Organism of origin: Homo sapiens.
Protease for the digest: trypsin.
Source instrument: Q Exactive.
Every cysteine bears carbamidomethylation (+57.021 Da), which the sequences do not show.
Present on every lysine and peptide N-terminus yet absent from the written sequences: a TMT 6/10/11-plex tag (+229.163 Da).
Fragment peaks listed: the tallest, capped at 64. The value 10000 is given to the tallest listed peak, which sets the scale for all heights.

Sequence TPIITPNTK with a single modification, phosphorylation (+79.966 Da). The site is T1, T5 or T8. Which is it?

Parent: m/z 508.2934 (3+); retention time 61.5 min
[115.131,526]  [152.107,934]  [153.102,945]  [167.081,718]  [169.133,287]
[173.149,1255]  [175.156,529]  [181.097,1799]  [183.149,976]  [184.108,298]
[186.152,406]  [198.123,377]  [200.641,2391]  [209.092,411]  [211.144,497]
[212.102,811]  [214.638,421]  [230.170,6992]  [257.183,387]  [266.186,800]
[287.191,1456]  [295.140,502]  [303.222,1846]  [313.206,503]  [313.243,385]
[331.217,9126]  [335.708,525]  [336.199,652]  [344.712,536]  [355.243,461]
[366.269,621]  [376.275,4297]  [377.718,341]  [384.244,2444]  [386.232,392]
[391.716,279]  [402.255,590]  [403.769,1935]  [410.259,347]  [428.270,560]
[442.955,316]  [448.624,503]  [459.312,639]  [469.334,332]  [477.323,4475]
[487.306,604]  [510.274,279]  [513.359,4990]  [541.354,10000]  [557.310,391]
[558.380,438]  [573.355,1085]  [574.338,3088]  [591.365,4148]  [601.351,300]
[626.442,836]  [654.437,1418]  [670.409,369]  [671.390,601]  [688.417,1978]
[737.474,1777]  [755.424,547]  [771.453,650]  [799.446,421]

It sits on T5: TPIIT(ph)PNTK. Putting the modification on T5 matches y2 at 477.323, y3 at 591.365 and y4 at 688.417; putting it on T8 does not. Compatible with b1 at 331.217, b3 at 541.354 and b4 at 654.437: T5. Not compatible: T1.

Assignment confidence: 99%
Fragment ions:
- 183.149: internal-PI-CO
- 184.108: internal-PN-CO
- 211.144: internal-PI
- 212.102: internal-PN
- 230.170: whole tag
- 303.222: a1
- 331.217: b1
- 335.708: y4-H2O(2+)
- 336.199: y4-NH3(2+)
- 344.712: y4(2+)
- 376.275: y1
- 386.232: y5-H3PO4(2+)
- 410.259: b2-H2O
- 428.270: b2
- 459.312: y2-H2O
- 477.323: y2
- 513.359: a3
- 541.354: b3
- 573.355: y3-H2O
- 574.338: y3-NH3
- 591.365: y3
- 626.442: a4
- 654.437: b4
- 670.409: y4-H2O
- 671.390: y4-NH3
- 688.417: y4
- 737.474: b5-H3PO4
- 771.453: y5-H3PO4